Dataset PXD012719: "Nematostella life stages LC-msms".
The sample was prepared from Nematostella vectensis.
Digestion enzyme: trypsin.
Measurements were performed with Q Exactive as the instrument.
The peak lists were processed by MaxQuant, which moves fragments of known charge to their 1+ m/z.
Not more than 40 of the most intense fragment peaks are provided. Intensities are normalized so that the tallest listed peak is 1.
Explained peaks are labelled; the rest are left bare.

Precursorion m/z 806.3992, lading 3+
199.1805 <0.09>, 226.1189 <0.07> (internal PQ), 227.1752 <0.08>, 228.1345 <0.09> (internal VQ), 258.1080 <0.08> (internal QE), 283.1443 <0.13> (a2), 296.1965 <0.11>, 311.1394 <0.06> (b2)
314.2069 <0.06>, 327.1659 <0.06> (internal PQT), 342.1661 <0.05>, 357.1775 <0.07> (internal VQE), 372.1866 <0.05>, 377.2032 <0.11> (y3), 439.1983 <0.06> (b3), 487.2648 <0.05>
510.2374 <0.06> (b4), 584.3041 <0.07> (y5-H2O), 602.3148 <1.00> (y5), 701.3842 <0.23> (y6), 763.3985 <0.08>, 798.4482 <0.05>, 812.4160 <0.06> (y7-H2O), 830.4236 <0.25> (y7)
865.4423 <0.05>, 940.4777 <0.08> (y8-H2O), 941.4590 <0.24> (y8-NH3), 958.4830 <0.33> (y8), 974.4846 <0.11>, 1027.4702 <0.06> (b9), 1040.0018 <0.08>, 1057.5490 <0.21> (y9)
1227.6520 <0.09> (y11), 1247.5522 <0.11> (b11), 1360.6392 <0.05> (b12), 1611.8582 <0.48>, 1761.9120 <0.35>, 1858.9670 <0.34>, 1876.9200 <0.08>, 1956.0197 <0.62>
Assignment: FYQASTSELYGLVQEVPQTEK
Assignment confidence: 99%
Other candidates: none in contention
PTMs: none | Calculated mass: 2416.1798 Da | Error: -1.7 ppm | Cleavages seen: 12 of 20 | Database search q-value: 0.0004 | From protein: GDP-mannose 4,6-dehydratase (NEMVEDRAFT_v1g248392, A7T0R9) | Protein positions: 136-156 | Organism: Nematostella vectensis | Precursor neutral mass: 2416.176 Da | Residues the ladder does not order: F1-Y2, S5-L9, P17-Q18, T19-K21